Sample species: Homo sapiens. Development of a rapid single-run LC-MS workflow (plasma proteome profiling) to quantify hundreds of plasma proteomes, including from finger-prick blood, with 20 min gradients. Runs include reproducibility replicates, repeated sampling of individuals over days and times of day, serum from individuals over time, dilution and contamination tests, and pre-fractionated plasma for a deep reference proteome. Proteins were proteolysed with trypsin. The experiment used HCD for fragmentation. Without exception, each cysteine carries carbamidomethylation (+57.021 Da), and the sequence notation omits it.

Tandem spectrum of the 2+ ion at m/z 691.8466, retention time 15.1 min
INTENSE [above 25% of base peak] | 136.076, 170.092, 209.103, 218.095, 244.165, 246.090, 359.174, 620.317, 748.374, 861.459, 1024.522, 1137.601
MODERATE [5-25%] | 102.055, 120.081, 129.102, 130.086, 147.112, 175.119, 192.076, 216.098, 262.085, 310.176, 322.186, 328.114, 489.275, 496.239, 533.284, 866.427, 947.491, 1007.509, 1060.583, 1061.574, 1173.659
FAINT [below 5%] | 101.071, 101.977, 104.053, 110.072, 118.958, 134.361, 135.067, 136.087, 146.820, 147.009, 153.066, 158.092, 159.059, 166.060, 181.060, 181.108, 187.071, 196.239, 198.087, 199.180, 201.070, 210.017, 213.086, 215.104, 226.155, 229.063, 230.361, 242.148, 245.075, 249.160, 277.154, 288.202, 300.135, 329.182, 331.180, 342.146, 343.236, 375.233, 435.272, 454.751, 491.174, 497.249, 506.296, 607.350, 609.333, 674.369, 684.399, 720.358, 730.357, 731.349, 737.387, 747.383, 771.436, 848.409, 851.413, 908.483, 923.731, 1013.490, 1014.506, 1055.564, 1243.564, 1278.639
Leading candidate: (carb)-NSLYLQMNSLR picked at isotope +1 (very likely)
PTMs: carbamylation on the N-terminus
Elemental formula: C58H96N18O19S
Cleavages seen: 9 of 10
Neutral mass: 1381.679 Da (M+1 peak)
Stretches of unproven order: N1-S2
What each peak is:
175.119  y1
288.202  y2
375.233  y3
489.275  y4
620.317  y5
748.374  y6
861.459  y7
1024.522  y8
1137.601  y9
158.092  y1-NH3
730.357  y6-H2O
731.349  y6-NH3
101.071  imm Q
104.053  imm M
136.076  imm Y